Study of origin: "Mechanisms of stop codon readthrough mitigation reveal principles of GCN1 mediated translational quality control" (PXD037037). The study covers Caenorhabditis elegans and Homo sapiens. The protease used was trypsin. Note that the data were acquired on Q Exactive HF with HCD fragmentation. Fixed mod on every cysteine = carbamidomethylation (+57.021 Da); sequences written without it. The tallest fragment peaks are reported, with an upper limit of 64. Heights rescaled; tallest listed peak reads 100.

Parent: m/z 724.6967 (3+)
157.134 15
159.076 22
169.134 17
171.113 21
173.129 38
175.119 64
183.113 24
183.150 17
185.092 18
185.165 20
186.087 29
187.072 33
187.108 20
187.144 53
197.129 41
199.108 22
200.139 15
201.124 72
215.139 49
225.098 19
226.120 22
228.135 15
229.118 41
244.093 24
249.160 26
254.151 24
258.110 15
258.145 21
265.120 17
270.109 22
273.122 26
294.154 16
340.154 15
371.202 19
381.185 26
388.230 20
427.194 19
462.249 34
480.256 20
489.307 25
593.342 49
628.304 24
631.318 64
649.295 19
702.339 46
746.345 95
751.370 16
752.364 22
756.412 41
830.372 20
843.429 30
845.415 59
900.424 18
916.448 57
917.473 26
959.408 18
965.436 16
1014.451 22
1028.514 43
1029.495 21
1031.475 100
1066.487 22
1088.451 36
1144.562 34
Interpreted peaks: y1 = 175.119; y3 = 388.230; y5 = 631.318; y6 = 746.345; y7 = 845.415; y8 = 916.448; y9 = 1031.475; y10 = 1144.562; b3 = 294.154; b4 = 381.185; b5 = 480.256; b6 = 593.342; b7 = 756.412; b8 = 843.429; b10 = 1028.514; y3-NH3 = 371.202; y9-NH3 = 1014.451; y11-NH3++ = 628.304; b5-H2O = 462.249; int. DA-CO = 159.076; int. AV = 171.113; int. GQ = 186.087; int. DA = 187.072; int. SV = 187.108; int. ID-CO = 201.124; int. HS = 225.098; int. ID = 229.118; int. NE = 244.093; int. SGQ = 273.122
Sequence: GVHSVLYSGQIDAVDNEVNR
Conf.: 0.99
PTMs: none; Elemental formula: C92H146N28O33; Calculated mass: 2171.0607 Da; Precursor mass error: +3.5 ppm; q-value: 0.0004; Protein match: Decapping nuclease (CELE_Y47H10A.5, Q9U2B4); Position in protein: 159-178; Measured neutral mass: 2171.068 Da; Order not fixed by the main ion series: G1-H3, G9-Q10, N16-E17, V18-N19